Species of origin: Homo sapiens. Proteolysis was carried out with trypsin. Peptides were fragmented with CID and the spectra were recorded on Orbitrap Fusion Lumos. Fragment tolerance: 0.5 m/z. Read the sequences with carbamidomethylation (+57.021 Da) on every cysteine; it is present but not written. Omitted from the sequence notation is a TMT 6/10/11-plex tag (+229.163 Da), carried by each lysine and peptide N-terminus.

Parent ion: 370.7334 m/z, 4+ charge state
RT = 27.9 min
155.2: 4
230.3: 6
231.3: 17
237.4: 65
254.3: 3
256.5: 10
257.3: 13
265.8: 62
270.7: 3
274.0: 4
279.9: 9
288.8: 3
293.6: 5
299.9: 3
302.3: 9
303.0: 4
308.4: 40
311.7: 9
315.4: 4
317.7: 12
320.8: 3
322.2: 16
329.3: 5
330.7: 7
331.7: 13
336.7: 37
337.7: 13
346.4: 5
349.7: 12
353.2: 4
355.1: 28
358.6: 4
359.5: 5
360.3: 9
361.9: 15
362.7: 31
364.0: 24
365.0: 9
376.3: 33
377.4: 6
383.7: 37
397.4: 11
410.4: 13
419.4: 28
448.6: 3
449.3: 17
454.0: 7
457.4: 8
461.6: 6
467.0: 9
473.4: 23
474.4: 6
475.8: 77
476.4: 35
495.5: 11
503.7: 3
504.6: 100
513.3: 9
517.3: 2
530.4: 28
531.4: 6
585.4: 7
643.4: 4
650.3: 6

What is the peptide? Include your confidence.
  RVNHTLGPK: 90%

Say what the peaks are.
{"y2(2+)": 237.4, "y3(2+)": 265.8, "y4(2+)": 322.2, "b7(3+)": 336.7, "y1": 376.3, "y1 iso1": 377.4, "b5-H2O(2+)": 410.4, "b5(2+)": 419.4, "a2": 457.4, "b6-H2O(2+)": 467.0, "y2": 473.4, "y2 iso1": 474.4, "b6(2+)": 475.8, "b7-H2O(2+)": 495.5, "b7(2+)": 504.6, "y3-NH3": 513.3, "y3": 530.4, "y3 iso1": 531.4, "y4": 643.4}

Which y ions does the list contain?
y1, y2, y3 and y4.

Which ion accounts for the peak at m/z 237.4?
It is y2(2+) at m/z 237.4: the last 2 residues (PK), charge 2+.

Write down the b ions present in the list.
b5, b6 and b7.